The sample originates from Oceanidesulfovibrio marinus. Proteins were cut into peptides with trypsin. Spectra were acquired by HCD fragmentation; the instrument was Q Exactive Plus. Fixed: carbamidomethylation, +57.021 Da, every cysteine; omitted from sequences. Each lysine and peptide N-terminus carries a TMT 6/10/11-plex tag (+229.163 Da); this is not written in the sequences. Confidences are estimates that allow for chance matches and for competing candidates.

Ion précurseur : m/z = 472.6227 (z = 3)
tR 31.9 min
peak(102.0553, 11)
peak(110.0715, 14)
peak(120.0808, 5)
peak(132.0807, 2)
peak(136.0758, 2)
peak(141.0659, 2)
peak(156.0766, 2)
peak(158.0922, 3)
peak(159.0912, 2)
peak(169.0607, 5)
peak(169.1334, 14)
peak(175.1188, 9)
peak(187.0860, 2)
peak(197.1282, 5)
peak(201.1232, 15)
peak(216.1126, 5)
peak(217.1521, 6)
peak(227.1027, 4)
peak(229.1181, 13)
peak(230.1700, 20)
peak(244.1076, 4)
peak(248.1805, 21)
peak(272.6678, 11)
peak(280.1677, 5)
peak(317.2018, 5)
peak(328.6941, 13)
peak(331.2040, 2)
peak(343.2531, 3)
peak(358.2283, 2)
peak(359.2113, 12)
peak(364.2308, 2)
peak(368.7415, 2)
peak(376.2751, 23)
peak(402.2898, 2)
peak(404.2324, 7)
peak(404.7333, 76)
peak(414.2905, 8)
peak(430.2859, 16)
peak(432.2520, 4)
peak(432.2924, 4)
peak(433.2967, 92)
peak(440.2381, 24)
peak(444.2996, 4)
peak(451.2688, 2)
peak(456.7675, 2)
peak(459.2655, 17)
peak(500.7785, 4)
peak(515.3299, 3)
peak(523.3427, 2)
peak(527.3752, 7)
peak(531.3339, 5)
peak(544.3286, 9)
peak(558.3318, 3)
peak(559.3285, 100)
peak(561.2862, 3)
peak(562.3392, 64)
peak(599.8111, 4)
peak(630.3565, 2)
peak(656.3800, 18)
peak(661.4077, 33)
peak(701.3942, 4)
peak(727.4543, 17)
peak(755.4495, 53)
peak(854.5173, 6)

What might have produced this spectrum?
SLEPVVEGK
Chance of being right: 99%

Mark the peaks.
376.2751 y1, 433.2967 y2, 217.1521 y2++, 562.3392 y3, 661.4077 y4, 331.2040 y4++, 317.2018 b1, 430.2859 b2, 559.3285 b3, 656.3800 b4, 755.4495 b5, 854.5173 b6, 544.3286 y3-H2O, 272.6678 y3-H2O++, 402.2898 a2, 531.3339 a3, 727.4543 a5, 169.1334 internal PV-CO, 197.1282 internal PV, 201.1232 internal VE-CO, 227.1027 internal EP, 229.1181 internal VE, 102.0553 imm(E), 230.1700 intact tag

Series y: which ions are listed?
y1, y2, y3 and y4.

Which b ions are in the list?
b1, b2, b3, b4, b5 and b6.